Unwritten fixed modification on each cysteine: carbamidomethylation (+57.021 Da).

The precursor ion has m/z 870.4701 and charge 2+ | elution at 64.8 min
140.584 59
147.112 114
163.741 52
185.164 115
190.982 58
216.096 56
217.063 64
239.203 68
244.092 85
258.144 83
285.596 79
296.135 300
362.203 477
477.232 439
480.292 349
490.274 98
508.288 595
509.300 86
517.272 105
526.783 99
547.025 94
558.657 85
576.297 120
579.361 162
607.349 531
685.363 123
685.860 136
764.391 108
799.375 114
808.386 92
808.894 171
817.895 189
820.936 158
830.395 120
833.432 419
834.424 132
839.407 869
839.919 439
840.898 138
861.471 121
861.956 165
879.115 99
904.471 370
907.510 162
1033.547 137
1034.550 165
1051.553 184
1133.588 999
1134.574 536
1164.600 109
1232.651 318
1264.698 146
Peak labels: y_1 +K 147.112 | y_3 +SQ 362.203 | y_4 +D 477.232 | y_5 +V 576.297 | y_8 +GSL 833.432 | y_9 +A 904.471 | y_11 +TQ 1133.588 | y_12 +V 1232.651 | y_13^2 +H 685.363 | y_15^2 +GT 764.391 | y_16^2 +L 820.936 | b_5 508.288 | b_6 +V 607.349 | b_9 +TQA 907.510 | b_11 +GS 1051.553 | y_2-NH3 258.144 | b_5-H2O 490.274 | b_11-H2O 1033.547 | b_11-H2O^2 517.272 | a_2 185.164 | a_5 480.292 | a_6 579.361 | parent-H2O^2 861.471 | parent-NH3^2 861.956 | SQ internal 216.096 | GTH internal 296.135 | y_13^2+i 685.860 | b_11-H2O+i 1034.550
Possible sequences:
  VLGTHVTQAGSLVDSQK | near certain
Molecular formula: C74H126N22O26; Calculated monoisotopic mass: 1738.9214 Da; Mass error: +2.5 ppm; Matched intensity: 64%; Protein match: Alanine--tRNA ligase (alaS, P61698); Organism: Bdellovibrio bacteriovorus; Measured neutral mass: 1738.926 Da

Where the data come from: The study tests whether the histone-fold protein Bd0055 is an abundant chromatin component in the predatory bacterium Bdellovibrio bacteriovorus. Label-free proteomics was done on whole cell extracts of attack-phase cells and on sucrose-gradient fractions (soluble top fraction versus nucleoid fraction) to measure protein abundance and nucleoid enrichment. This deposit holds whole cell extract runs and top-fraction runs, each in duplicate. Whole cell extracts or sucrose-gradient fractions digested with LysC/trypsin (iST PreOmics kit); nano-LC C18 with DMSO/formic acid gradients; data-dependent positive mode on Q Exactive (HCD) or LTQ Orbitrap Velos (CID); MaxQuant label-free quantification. Protein cleavage by trypsin. Ions fragmented via HCD.